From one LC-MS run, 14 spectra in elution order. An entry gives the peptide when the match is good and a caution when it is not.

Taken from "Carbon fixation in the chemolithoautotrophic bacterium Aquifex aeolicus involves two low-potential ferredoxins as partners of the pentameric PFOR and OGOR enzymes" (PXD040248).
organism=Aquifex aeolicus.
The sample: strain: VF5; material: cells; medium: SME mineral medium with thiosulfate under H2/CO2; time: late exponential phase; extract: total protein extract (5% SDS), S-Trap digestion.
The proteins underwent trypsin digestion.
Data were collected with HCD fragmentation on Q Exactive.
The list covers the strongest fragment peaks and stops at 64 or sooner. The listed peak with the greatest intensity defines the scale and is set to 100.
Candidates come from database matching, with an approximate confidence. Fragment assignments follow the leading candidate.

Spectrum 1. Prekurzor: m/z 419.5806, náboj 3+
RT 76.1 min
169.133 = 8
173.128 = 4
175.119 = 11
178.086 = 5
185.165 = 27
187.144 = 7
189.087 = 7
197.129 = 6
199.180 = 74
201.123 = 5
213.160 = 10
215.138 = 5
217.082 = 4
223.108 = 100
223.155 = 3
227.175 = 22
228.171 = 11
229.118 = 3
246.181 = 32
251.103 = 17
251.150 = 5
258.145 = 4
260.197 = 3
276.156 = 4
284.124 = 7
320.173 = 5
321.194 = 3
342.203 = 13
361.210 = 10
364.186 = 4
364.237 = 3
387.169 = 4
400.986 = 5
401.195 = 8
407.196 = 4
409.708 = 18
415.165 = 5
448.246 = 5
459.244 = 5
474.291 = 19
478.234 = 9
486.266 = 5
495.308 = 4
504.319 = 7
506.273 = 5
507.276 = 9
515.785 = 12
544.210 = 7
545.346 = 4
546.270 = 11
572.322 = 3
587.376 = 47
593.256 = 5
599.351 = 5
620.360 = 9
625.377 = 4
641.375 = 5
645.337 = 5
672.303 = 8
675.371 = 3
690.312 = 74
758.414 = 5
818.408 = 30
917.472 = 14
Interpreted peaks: 276.156 -> y_2+ | 407.196 -> y_3+ | 478.234 -> y_4+ | 593.256 -> y_5+ | 690.312 -> y_6+ | 818.408 -> y_7+ | 409.708 -> y_7++ | 917.472 -> y_8+ | 459.244 -> y_8++ | 515.785 -> y_9++ | 572.322 -> y_10++ | 227.175 -> b_2+ | 258.145 -> y_2-H2O+ | 672.303 -> y_6-H2O+ | 401.195 -> y_7-NH3++ | 507.276 -> y_9-NH3++ | 199.180 -> a_2+ | 284.124 -> int. PDA | 415.165 -> int. PDAM | 544.210 -> int. PDAME
Peptide matches: {"LIIVKPDAMEK": "99%"}
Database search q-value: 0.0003; Protein match: Nucleoside diphosphate kinase (ndk, O67528); Neutral mass: 1255.720 Da

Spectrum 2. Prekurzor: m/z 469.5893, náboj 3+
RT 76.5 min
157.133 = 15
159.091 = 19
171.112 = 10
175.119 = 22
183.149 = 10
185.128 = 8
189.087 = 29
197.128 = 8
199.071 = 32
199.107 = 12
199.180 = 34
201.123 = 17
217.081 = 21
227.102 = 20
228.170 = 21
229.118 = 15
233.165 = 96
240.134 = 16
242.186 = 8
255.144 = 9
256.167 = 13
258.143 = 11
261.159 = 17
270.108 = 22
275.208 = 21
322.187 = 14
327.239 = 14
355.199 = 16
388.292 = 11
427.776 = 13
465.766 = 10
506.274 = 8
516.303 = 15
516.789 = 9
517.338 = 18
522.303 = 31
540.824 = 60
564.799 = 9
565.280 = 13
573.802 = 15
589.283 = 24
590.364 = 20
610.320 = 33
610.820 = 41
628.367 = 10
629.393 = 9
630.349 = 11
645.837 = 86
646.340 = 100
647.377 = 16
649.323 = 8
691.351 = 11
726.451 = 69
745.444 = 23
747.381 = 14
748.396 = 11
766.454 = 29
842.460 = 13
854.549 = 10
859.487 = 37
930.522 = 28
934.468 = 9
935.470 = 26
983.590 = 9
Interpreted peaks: 275.208 -> y_2+ | 388.292 -> y_3+ | 517.338 -> y_4+ | 745.444 -> y_6+ | 859.487 -> y_7+ | 930.522 -> y_8+ | 465.766 -> y_8++ | 573.802 -> y_10++ | 630.349 -> y_11++ | 261.159 -> b_2+ | 628.367 -> y_5-H2O+ | 842.460 -> y_7-NH3+ | 564.799 -> y_10-H2O++ | 233.165 -> a_2+
Peptide matches: {"FLDTANVEEIKK": "99%"}
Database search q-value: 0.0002; Protein match: Probable transaldolase (tal, O66520); Neutral mass: 1405.746 Da

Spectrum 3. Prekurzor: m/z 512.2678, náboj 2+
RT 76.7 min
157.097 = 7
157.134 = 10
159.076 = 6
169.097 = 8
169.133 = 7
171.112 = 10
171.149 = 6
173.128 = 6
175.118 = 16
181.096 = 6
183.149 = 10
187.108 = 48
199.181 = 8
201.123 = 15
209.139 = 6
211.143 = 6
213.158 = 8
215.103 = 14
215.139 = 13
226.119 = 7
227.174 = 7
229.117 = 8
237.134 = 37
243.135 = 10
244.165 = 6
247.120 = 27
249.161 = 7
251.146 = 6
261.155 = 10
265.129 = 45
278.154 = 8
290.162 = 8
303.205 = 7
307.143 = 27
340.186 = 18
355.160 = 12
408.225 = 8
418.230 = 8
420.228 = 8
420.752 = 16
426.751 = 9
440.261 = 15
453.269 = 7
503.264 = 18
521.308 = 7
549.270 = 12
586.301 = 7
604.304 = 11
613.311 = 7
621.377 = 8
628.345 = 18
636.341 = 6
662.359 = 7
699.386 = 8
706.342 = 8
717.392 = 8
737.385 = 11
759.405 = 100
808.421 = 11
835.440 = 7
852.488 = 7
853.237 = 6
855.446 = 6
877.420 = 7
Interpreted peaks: 307.143 -> y_2+ | 420.228 -> y_3+ | 549.270 -> y_4+ | 662.359 -> y_5+ | 759.405 -> y_6+ | 265.129 -> b_2+ | 604.304 -> b_5+ | 717.392 -> b_6+ | 877.420 -> b_7+ | 247.120 -> b_2-H2O+ | 586.301 -> b_5-H2O+ | 699.386 -> b_6-H2O+ | 237.134 -> a_2+ | 503.264 -> prec-H2O++ | 340.186 -> int. PIE | 453.269 -> int. PIEL
Peptide matches: {"[Formyl]-VHPIELC[Carbamidomethyl]K": "80%"}
Neutral mass: 1022.521 Da

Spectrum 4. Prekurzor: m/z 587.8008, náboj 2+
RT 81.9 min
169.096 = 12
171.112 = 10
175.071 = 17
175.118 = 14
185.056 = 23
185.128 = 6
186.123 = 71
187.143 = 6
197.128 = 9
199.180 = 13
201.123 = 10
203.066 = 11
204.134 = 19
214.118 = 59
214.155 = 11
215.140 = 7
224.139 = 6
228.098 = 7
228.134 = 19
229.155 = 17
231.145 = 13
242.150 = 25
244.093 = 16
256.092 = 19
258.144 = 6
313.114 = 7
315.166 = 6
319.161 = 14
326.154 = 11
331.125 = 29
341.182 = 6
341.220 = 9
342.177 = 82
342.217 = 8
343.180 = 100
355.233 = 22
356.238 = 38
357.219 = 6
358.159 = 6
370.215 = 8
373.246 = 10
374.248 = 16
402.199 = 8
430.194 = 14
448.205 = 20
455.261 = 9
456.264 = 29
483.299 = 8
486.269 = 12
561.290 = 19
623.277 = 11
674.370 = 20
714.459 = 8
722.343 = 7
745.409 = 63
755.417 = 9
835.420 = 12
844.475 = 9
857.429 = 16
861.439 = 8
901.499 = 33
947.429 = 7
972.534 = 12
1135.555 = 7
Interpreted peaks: 204.134 -> y_2+ | 319.161 -> y_3+ | 448.205 -> y_4+ | 561.290 -> y_5+ | 674.370 -> y_6+ | 745.409 -> y_7+ | 844.475 -> y_8+ | 901.499 -> y_9+ | 972.534 -> y_10+ | 203.066 -> b_2+ | 331.125 -> b_4+ | 430.194 -> b_5+ | 186.123 -> y_2-H2O+ | 185.056 -> b_2-H2O+ | 256.092 -> b_3-H2O+ | 313.114 -> b_4-H2O+ | 175.071 -> a_2+ | 402.199 -> a_5+ | 228.134 -> int. AGV | 315.166 -> int. SAGV | 341.220 -> int. GVAL | 358.159 -> int. IED
Peptide matches: {"DSAGVALIEDGK": "99%"}
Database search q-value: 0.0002; Protein match: Glutamine--fructose-6-phosphate aminotransferase [isomerizing] (glmS, O66648); Neutral mass: 1173.587 Da

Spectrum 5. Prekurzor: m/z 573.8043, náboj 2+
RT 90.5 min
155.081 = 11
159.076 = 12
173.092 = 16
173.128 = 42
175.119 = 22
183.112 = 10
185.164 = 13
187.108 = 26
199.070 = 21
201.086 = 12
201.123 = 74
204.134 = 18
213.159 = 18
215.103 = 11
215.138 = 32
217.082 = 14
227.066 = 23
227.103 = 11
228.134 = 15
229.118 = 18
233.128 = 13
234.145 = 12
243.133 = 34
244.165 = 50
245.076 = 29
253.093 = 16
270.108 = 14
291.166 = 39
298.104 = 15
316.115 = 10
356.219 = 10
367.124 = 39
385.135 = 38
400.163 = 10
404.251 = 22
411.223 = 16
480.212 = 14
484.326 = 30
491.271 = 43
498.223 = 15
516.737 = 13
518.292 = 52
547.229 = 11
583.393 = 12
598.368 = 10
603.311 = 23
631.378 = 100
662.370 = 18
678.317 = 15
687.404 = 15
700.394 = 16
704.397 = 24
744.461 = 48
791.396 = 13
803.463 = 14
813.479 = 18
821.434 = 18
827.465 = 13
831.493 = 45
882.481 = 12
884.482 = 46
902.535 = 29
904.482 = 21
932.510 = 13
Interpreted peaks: 204.134 -> y_2+ | 291.166 -> y_3+ | 404.251 -> y_4+ | 518.292 -> y_5+ | 631.378 -> y_6+ | 744.461 -> y_7+ | 831.493 -> y_8+ | 902.535 -> y_9+ | 245.076 -> b_2+ | 316.115 -> b_3+ | 187.108 -> y_2-NH3+ | 813.479 -> y_8-H2O+ | 227.066 -> b_2-H2O+ | 298.104 -> b_3-H2O+ | 385.135 -> b_4-H2O+ | 498.223 -> b_5-H2O+ | 217.082 -> a_2+
Peptide matches: {"EDASLLNLSGK": "99%"}
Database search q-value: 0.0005; Protein match: Hydrogenase expression/formation protein (hypE, O67132); Neutral mass: 1145.594 Da

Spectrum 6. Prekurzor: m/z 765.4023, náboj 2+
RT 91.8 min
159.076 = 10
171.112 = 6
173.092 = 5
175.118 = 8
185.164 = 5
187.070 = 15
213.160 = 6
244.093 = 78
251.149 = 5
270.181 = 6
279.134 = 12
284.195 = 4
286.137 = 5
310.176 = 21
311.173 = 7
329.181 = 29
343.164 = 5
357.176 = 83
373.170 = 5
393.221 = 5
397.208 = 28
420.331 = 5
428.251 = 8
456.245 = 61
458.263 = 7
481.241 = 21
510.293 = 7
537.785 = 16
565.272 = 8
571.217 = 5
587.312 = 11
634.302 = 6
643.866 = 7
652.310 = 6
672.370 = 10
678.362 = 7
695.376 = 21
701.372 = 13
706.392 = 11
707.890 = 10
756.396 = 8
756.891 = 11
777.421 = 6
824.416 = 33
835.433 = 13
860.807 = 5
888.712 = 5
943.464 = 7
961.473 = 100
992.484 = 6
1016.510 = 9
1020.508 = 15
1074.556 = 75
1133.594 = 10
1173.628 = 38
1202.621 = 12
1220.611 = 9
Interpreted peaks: 310.176 -> y_2+ | 397.208 -> y_3+ | 510.293 -> y_4+ | 695.376 -> y_6+ | 824.416 -> y_7+ | 961.473 -> y_8+ | 481.241 -> y_8++ | 1074.556 -> y_9+ | 537.785 -> y_9++ | 1173.628 -> y_10+ | 587.312 -> y_10++ | 643.866 -> y_11++ | 672.370 -> y_12++ | 707.890 -> y_13++ | 187.070 -> b_2+ | 244.093 -> b_3+ | 357.176 -> b_4+ | 456.245 -> b_5+ | 706.392 -> b_7+ | 835.433 -> b_8+ | 1020.508 -> b_10+ | 1133.594 -> b_11+ | 943.464 -> y_8-H2O+ | 1202.621 -> b_12-H2O+ | 159.076 -> a_2+ | 329.181 -> a_4+ | 428.251 -> a_5+ | 756.396 -> prec-H2O++ | 756.891 -> prec-NH3++ | 171.112 -> int. GL | 185.164 -> int. LV-CO | 213.160 -> int. LV | 251.149 -> int. IH | 270.181 -> int. GLV
Peptide matches: {"DAGLVIHEGQLSYK": "99%"}
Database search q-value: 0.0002; Protein match: 1,4-dihydroxy-6-naphtoate synthase (mqnD, O66654); Neutral mass: 1528.790 Da

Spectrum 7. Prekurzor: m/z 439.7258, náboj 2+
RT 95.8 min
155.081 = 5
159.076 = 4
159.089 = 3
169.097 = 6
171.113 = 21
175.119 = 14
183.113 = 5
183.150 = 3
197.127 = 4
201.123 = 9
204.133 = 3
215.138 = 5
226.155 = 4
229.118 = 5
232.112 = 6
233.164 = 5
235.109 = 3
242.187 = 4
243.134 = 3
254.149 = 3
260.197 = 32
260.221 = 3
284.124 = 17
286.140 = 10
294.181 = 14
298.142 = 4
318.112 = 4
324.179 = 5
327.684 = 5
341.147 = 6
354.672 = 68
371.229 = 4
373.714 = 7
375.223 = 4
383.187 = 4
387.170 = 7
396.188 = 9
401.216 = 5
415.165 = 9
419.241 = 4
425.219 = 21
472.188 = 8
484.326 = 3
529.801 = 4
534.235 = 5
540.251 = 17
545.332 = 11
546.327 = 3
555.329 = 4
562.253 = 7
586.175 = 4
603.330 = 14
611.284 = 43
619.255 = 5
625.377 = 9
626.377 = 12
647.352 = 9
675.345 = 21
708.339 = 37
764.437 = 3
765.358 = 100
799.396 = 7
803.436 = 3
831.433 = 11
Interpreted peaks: 294.181 -> y_2+ | 425.219 -> y_3+ | 540.251 -> y_4+ | 611.284 -> y_5+ | 708.339 -> y_6+ | 354.672 -> y_6++ | 765.358 -> y_7+ | 383.187 -> y_7++ | 171.113 -> b_2+ | 155.081 -> int. GP | 169.097 -> int. PA | 284.124 -> int. PAD | 318.112 -> int. ADM | 341.147 -> int. GPAD | 415.165 -> int. PADM
Peptide matches: {"IGPADMFK": "99%"}
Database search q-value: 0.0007; Protein match: Fructose-1,6-bisphosphate aldolase/phosphatase (fbp, O67659); Neutral mass: 877.437 Da

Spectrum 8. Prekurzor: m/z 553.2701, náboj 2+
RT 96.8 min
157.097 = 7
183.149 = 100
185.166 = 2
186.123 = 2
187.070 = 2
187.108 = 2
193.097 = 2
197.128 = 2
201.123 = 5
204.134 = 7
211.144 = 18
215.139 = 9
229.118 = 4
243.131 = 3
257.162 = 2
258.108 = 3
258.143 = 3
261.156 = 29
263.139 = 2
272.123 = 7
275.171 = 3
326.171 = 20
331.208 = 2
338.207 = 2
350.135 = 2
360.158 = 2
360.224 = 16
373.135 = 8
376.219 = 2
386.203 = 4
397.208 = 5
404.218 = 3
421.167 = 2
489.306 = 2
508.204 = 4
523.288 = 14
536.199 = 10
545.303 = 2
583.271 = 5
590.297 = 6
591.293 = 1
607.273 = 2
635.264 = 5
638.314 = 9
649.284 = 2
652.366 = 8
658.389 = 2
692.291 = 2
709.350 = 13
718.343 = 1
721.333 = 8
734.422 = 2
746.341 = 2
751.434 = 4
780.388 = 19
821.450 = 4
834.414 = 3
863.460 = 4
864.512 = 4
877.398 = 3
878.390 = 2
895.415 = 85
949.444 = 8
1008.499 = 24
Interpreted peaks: 275.171 -> y_2+ | 404.218 -> y_3+ | 590.297 -> y_4+ | 721.333 -> y_5+ | 834.414 -> y_6+ | 949.444 -> y_7+ | 157.097 -> b_2+ | 272.123 -> b_3+ | 257.162 -> y_2-H2O+ | 258.143 -> y_2-NH3+ | 386.203 -> y_3-H2O+
Peptide matches: {"GVDLMWEQK": "90%"}
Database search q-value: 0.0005; Protein match: Porin (aq_1862, O67714); Neutral mass: 1104.526 Da

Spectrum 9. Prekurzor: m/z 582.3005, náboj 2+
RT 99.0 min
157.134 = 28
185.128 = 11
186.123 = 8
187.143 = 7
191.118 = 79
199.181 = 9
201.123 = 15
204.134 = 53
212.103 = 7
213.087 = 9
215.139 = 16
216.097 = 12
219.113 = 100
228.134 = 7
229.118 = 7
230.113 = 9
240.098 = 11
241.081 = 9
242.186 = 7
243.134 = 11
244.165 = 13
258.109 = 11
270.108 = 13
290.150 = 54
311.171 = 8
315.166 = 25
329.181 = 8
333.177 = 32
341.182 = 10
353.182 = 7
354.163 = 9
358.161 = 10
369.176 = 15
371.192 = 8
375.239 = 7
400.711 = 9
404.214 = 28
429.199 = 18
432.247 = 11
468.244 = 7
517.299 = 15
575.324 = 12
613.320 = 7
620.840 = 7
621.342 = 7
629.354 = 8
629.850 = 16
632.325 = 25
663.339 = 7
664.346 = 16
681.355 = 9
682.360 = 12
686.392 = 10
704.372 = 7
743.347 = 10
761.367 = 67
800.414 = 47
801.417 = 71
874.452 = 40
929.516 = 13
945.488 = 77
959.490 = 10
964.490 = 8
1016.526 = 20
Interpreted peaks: 204.134 -> y_2+ | 333.177 -> y_3+ | 404.214 -> y_4+ | 517.299 -> y_5+ | 632.325 -> y_6+ | 761.367 -> y_7+ | 874.452 -> y_8+ | 945.488 -> y_9+ | 1016.526 -> y_10+ | 219.113 -> b_2+ | 290.150 -> b_3+ | 186.123 -> y_2-H2O+ | 315.166 -> y_3-H2O+ | 191.118 -> a_2+ | 157.134 -> int. AI-CO | 185.128 -> int. AI | 201.123 -> int. DI-CO | 215.139 -> int. IE-CO | 229.118 -> int. DI | 240.098 -> int. AEG-H2O | 243.134 -> int. IE | 258.109 -> int. AEG | 358.161 -> int. IED | 371.192 -> int. IAEG | 429.199 -> int. AIED
Peptide matches: {"FAAIEDIAEGK": "99%"}
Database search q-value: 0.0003; Protein match: DNA-directed RNA polymerase subunit omega (rpoZ, O66570); Neutral mass: 1162.586 Da

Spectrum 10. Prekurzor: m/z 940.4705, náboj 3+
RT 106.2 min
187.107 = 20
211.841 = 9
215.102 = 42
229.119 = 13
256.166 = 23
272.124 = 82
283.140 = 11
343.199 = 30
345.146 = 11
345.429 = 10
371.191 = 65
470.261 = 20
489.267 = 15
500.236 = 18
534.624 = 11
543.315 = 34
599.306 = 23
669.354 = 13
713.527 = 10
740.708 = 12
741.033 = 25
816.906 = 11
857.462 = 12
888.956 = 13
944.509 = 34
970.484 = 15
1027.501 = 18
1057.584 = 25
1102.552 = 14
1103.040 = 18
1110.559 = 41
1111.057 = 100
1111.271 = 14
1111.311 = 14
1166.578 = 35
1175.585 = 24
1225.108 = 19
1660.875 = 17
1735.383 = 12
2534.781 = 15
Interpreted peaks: 543.315 -> y_5+ | 857.462 -> y_8+ | 944.509 -> y_9+ | 1057.584 -> y_10+ | 1660.875 -> y_16+ | 1111.057 -> y_21++ | 1175.585 -> y_22++ | 1225.108 -> y_23++ | 215.102 -> b_2+ | 272.124 -> b_3+ | 371.191 -> b_4+ | 470.261 -> b_5+ | 599.306 -> b_6+ | 1102.552 -> y_21-NH3++ | 1166.578 -> y_22-H2O++ | 187.107 -> a_2+ | 343.199 -> a_4+ | 229.119 -> int. VE | 256.166 -> int. VGV
Peptide matches: {"DVGVVEPAN[Deamidated]YNSSTQTVISGEKPAVEK": "45%", "DVGVVEPANYN[Deamidated]SSTQTVISGEKPAVEK": "40%"}
Protein match: Malonyl CoA-acyl carrier protein transacylase (fabD, O67041); Neutral mass: 2818.390 Da

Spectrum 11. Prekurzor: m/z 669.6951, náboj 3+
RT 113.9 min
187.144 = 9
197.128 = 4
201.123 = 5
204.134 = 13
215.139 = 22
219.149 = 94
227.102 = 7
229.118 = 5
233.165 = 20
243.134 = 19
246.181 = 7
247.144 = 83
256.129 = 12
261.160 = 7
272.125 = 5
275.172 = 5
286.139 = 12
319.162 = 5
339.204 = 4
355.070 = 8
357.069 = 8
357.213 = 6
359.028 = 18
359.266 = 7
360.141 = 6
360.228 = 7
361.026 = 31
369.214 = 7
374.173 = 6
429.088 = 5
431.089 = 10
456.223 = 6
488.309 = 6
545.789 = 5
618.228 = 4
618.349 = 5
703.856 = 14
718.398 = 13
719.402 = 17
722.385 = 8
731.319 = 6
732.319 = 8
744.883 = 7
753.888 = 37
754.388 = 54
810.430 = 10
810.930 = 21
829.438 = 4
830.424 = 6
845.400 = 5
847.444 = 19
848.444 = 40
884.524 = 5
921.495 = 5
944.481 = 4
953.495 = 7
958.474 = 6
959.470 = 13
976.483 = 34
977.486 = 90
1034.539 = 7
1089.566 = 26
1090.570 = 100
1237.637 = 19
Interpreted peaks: 204.134 -> y_2+ | 275.172 -> y_3+ | 703.856 -> y_13++ | 754.388 -> y_14++ | 810.930 -> y_15++ | 953.495 -> y_18++ | 272.125 -> b_3+ | 830.424 -> b_15++ | 829.438 -> y_9-CH4SO+ | 722.385 -> y_14-CH4SO++ | 921.495 -> y_18-CH4SO++ | 944.481 -> y_18-H2O++
Peptide matches: {"VN[Deamidated]GLITPYRPM[Oxidation]SLEAAAGK as its M+2 isotope": "35%", "VNGLITPYRPM[Oxidation]SLEAAAGK as its M+3 isotope": "30%"}
Neutral mass: 2006.063 Da (M+2 peak)

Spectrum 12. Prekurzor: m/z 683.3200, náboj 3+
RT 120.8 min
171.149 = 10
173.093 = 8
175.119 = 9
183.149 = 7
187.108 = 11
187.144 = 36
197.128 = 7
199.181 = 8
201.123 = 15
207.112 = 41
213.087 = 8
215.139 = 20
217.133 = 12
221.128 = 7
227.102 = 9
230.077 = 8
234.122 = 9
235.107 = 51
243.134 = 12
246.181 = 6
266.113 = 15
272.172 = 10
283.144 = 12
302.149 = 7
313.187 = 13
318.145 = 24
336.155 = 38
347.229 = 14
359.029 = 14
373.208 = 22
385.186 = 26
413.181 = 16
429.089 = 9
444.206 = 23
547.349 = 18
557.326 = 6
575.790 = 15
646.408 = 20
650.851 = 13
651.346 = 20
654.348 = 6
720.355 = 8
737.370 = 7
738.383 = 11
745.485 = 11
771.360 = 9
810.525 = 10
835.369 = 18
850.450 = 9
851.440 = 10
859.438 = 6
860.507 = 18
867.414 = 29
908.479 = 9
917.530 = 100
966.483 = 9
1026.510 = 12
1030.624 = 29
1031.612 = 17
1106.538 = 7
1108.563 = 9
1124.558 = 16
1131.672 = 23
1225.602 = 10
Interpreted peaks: 373.208 -> y_3+ | 187.108 -> y_3++ | 738.383 -> y_6+ | 867.414 -> y_7+ | 966.483 -> y_8+ | 1124.558 -> y_10+ | 1225.602 -> y_11+ | 1106.538 -> y_10-H2O+ | 266.113 -> b_3-H2O+ | 413.181 -> b_4-H2O+
Peptide matches: {"EGPFMNFTGTVEEVHPEK": "90%"}
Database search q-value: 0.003; Protein match: Transcription termination/antitermination protein NusG (nusG, O67757); Neutral mass: 2046.938 Da

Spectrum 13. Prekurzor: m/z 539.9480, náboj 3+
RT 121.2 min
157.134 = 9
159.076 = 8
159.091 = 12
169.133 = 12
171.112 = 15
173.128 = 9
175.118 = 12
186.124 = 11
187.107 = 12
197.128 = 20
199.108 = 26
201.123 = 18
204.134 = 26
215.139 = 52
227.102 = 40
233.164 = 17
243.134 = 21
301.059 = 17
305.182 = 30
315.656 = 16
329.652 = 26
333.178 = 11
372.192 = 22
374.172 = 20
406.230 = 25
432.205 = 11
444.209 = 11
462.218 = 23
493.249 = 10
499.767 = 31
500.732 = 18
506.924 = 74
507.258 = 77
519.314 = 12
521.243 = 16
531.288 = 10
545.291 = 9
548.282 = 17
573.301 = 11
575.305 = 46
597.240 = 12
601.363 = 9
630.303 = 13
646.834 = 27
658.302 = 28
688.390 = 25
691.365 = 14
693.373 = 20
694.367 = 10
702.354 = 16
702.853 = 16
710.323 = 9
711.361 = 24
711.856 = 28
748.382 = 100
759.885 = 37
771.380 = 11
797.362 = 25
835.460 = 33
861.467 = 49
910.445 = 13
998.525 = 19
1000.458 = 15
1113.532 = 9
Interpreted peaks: 204.134 -> y_2+ | 305.182 -> y_3+ | 406.230 -> y_4+ | 519.314 -> y_5+ | 691.365 -> y_7+ | 748.382 -> y_8+ | 861.467 -> y_9+ | 998.525 -> y_10+ | 499.767 -> y_10++ | 573.301 -> y_11++ | 646.834 -> y_12++ | 711.361 -> y_13++ | 759.885 -> y_14++ | 506.924 -> y_14+++ | 197.128 -> b_2+ | 186.124 -> y_2-H2O+ | 187.107 -> y_2-NH3+ | 702.354 -> y_13-H2O++ | 169.133 -> a_2+ | 374.172 -> int. PEF | 432.205 -> int. FFH | 521.243 -> int. PEFF | 545.291 -> int. FFHL | 658.302 -> int. PEFFH | 771.380 -> int. PEFFHL | 507.258 -> y_14+++ isotope | 702.853 -> y_13-H2O++ isotope | 711.856 -> y_13++ isotope
Peptide matches: {"VPEFFHLGGDITTGK": "99%"}
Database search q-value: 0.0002; Protein match: CRISPR type III-associated protein domain-containing protein (aq_385, O66706); Neutral mass: 1616.822 Da

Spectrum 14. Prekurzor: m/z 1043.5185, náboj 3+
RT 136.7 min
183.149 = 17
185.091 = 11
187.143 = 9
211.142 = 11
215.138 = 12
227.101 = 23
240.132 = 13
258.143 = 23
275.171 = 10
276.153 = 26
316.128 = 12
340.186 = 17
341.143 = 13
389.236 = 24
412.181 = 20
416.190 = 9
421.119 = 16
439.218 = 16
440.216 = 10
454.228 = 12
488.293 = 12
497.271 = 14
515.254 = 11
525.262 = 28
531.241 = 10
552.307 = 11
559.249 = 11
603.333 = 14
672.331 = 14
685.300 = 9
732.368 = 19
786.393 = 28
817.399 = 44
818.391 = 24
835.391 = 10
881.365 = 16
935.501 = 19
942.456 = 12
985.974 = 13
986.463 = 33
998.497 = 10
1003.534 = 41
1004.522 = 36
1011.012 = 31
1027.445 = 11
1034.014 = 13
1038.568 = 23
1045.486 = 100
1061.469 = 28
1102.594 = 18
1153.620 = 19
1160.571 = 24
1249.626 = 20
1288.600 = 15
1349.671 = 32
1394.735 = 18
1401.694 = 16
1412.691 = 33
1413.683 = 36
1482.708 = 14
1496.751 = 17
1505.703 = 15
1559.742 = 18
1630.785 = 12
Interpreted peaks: 276.153 -> y_2+ | 389.236 -> y_3+ | 603.333 -> y_5+ | 732.368 -> y_6+ | 1003.534 -> y_9+ | 1102.594 -> y_10+ | 1249.626 -> y_11+ | 1412.691 -> y_12+ | 1559.742 -> y_13+ | 1630.785 -> y_14+ | 985.974 -> y_17++ | 1496.751 -> b_13+ | 258.143 -> y_2-H2O+ | 1034.014 -> y_18-NH3++ | 340.186 -> int. LPE | 341.143 -> int. PEN | 412.181 -> int. PENA | 454.228 -> int. LPEN | 559.249 -> int. PENAF | 1413.683 -> y_12+ isotope
Peptide matches: {"EVLTGKYDHLPENAFYM[Oxidation]VGTIEDVIEK as its M+2 isotope": "90%"}
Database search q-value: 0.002; Protein match: ATP synthase subunit beta (atpD, O67828); Neutral mass: 3127.534 Da (M+2 peak)